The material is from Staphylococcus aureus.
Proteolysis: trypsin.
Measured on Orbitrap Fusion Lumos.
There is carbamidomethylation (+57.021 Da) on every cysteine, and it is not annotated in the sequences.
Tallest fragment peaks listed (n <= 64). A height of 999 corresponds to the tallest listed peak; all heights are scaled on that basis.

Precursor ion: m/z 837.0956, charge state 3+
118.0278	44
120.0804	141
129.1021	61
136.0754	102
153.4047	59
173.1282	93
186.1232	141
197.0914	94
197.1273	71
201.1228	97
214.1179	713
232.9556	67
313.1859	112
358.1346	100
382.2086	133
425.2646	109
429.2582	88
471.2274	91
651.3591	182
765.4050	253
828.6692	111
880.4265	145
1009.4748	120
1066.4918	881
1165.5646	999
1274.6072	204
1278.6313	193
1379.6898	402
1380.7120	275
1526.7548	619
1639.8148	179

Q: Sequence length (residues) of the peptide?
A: Its length is 22 residues.

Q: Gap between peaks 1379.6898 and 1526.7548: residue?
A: A difference of 147.0650 is observed; it matches phenylalanine (F), residue mass 147.0684.

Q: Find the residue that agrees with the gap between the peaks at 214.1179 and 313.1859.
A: It works out to 99.0680, which fits valine (V) (residue mass 99.0684).

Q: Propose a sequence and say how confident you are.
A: VNVSINDQLFTIVGEDNPEHIR
ID confidence: almost certain
Other possibilities: none

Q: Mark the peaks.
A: 120.08 -> Imm-F | 173.13 -> int(SI-CO) | 186.12 -> a2 | 197.09 -> b2-NH3 | 201.12 -> int(SI) | 214.12 -> b2 | 313.19 -> b3 | 358.13 -> int(NDQ) | 382.21 -> b4-H2O | 425.26 -> y3 | 651.36 -> y5 | 765.41 -> y6 | 880.43 -> y7 | 1009.47 -> y8 | 1066.49 -> y9 | 1165.56 -> y10 | 1278.63 -> y11 | 1379.69 -> y12 | 1526.75 -> y13 | 1639.81 -> y14